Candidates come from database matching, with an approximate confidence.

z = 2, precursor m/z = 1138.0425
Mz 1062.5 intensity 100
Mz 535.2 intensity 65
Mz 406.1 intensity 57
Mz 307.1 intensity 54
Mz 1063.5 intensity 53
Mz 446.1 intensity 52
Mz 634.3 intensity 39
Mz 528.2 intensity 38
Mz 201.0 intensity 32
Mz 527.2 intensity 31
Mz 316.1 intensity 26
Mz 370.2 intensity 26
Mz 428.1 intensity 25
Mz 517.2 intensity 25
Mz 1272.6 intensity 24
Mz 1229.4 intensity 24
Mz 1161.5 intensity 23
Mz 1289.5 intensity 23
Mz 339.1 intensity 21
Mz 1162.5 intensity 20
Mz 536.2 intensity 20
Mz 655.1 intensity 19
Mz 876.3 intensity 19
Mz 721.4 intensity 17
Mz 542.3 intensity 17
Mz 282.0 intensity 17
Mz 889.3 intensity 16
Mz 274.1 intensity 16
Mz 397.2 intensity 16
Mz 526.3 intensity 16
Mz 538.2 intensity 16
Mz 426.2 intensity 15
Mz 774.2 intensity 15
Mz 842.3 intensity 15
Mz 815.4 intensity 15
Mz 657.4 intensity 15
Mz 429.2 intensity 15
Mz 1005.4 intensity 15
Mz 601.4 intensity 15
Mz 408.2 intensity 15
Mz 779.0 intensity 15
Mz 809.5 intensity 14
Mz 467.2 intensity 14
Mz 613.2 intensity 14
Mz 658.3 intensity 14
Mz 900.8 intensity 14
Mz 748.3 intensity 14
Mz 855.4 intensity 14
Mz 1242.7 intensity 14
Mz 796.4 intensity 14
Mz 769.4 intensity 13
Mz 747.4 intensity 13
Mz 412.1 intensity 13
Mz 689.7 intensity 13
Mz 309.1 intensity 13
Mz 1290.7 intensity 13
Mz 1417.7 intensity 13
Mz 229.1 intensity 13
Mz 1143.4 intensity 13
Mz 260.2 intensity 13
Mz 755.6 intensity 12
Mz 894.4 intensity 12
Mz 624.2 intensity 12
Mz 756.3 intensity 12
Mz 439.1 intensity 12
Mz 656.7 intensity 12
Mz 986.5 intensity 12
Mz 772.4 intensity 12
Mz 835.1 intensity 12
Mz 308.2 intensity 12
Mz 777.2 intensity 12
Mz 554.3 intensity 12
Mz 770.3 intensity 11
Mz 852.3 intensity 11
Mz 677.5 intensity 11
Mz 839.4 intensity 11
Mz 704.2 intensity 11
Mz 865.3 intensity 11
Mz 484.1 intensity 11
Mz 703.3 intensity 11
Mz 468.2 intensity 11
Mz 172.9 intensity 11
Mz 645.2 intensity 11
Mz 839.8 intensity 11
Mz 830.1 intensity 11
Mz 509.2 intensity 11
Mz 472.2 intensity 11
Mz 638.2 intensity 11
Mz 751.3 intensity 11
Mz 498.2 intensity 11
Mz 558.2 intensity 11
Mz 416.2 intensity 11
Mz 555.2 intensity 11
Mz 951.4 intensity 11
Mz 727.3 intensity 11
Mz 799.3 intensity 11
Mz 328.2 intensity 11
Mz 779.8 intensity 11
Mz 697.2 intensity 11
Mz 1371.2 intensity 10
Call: EAVGSEGDLQQVGEELVEVC[Carbamidomethyl]K
Confidence in the match: 0.99
PTMs: carbamidomethylation on C20
Chemical formula: C94H155N25O38S
Calculated monoisotopic mass: 2274.0686 Da
Bond coverage: 12 of 20
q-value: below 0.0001
Organism: Trichodesmium erythraeum
Stretches of unproven order: E1-A2, V3-L9, C20-K21
Matched peaks: b2 (201.0), y2 (307.1), b4-H2O (339.1), y3 (406.1), a5 (416.2), b5-H2O (426.2), y4-H2O (517.2), y4 (535.2), y4 13C (536.2), y5 (634.3), y11++ (645.2), b8-H2O (727.3), y6 (747.4), y7 (876.3), b10 (986.5), y8 (1005.4), y9 (1062.5), y9 13C (1063.5), y10 (1161.5), y10 13C (1162.5), y11-NH3 (1272.6), y11 (1289.5), y11 13C (1290.7), y12 (1417.7)

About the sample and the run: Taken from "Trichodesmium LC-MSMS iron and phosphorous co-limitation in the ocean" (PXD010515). Sample origin: Trichodesmium erythraeum IMS101. Conditions of this sample: strain: IMS101. The digesting enzyme was trypsin. Instrument: Orbitrap Fusion. Expect fragment mass errors of up to 0.5 m/z.